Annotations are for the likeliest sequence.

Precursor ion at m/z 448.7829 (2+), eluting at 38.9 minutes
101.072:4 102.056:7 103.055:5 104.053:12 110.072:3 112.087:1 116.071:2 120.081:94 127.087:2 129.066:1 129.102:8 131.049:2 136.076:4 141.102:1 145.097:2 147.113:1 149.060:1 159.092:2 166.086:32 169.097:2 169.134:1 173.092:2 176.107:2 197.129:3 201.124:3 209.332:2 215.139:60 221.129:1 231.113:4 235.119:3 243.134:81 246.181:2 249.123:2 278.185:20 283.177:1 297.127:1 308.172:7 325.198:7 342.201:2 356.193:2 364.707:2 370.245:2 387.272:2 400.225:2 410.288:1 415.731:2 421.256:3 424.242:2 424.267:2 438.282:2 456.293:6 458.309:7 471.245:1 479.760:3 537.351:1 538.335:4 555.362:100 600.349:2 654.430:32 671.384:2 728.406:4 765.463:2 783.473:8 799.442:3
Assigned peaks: 102.056 = imm(E); 112.087 = imm(R-17); 141.102 = int PA-28; 169.097 = int PA; 169.134 = int VP-28; 197.129 = int VP; 215.139 = a2; 243.134 = b2; 278.185 = y5^2; 325.198 = int PAR; 342.201 = b3; 370.245 = y3-17; 387.272 = y3; 424.267 = int VPAR; 438.282 = int PARL; 458.309 = y4; 538.335 = y5-17; 555.362 = y5; 654.430 = y6; 765.463 = y7-18; 783.473 = y7
Possible sequences:
1. LEVPARLV, 98%
Chemical formula: C41H73N11O11; Precursor mass error: +2.4 ppm; Share of listed intensity explained: 59%; Bonds covered: 5 of 7; Neutral mass: 895.551 Da; Residues the ladder does not order: R6-V8

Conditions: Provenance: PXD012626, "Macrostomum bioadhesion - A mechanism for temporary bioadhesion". Sample organism: Macrostomum lignano. Sample details: strain: DV1; material: tail tissue; extract: deglycosylated. The protease here was Lys-N. Peptides were fragmented with HCD and the spectra were recorded on Q Exactive.